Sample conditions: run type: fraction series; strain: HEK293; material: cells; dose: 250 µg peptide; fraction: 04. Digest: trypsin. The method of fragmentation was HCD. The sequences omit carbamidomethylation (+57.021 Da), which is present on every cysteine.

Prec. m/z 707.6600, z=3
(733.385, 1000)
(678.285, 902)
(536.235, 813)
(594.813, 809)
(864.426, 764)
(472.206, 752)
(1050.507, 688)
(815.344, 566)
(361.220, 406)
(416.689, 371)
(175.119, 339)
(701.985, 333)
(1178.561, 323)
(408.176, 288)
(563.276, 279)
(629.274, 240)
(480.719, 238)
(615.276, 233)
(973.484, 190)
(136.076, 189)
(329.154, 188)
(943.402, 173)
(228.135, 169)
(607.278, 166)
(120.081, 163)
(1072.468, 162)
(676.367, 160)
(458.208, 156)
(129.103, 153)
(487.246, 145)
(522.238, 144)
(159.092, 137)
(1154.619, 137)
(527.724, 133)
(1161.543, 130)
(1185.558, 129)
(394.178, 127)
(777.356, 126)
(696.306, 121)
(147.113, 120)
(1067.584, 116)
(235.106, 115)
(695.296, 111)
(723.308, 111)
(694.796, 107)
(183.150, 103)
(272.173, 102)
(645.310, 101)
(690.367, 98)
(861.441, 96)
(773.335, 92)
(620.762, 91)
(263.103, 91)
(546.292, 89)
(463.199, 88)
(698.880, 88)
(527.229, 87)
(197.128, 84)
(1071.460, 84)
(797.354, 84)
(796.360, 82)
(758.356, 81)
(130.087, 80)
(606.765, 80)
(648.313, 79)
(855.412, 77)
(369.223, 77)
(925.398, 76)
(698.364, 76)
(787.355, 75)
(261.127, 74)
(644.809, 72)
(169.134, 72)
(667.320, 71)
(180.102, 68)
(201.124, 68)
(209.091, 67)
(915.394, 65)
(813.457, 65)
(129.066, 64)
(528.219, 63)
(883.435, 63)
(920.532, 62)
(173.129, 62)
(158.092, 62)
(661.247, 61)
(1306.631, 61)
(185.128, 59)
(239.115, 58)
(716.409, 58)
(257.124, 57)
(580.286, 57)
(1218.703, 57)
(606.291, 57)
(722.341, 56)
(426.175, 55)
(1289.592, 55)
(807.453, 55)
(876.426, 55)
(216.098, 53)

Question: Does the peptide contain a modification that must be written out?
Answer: No reportable modification.

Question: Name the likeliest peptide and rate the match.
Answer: RGDYADHQQWMGLSDSVR - firm

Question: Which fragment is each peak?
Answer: {"y1": 175.119, "y3": 361.220, "y5": 563.276, "y6": 676.367, "y7": 733.385, "y8": 864.426, "y9": 1050.507, "y10": 1178.561, "y11": 1306.631, "y12++": 722.341, "b3": 329.154, "b6": 678.285, "b7": 815.344, "b7++": 408.176, "b8": 943.402, "b8++": 472.206, "b9": 1071.460, "b9++": 536.235, "b10++": 629.274, "b11++": 694.796, "b12++": 723.308, "y1-NH3": 158.092, "y10-NH3": 1161.543, "y11-NH3": 1289.592, "y11-H2O++": 644.809, "b8-H2O": 925.398, "b8-H2O++": 463.199, "b9-H2O++": 527.229, "b9-NH3++": 527.724, "b10-NH3++": 620.762, "b16-H2O++": 915.394, "a7": 787.355, "parent-NH3+++": 701.985, "int LS-CO": 173.129, "int LS": 201.124, "int YA": 235.106, "int QQ": 257.124, "immonium Y": 136.076, "immonium W": 159.092, "y11-H2O++ iso1": 645.310, "b11++ iso1": 695.296}